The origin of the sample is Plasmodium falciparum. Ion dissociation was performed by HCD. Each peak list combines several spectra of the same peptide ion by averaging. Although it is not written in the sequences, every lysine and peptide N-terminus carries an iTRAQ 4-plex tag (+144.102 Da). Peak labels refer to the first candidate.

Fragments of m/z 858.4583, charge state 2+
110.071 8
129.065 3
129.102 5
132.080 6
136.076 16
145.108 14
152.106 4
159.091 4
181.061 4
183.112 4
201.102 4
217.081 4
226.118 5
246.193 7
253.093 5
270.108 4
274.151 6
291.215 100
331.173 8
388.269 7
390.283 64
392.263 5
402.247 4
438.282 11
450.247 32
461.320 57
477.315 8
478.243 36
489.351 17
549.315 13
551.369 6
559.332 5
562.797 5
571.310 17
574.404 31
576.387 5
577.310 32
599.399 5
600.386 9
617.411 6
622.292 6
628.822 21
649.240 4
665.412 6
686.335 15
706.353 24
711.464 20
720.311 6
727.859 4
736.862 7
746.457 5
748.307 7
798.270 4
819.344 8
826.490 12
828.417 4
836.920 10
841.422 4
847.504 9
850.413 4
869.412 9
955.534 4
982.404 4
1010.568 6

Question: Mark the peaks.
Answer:
y1: 291.215
y2: 390.283
b3: 478.243
a3: 450.247
b4: 577.310
b5: 706.353
y3: 489.351
imm. Y: 136.076
cleaved tag: 145.108
a4: 549.315
b6: 869.412
y6: 847.504
y4-NH3: 600.386
b2: 331.173
y4: 617.411
b1: 274.151
y7: 1010.568
y5: 746.457
y4-H2O: 599.399
a6: 841.422

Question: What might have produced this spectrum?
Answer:
* EGFVEYTEQVVK, confident, 99%

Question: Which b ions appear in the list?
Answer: b1, b2, b3, b4, b5 and b6.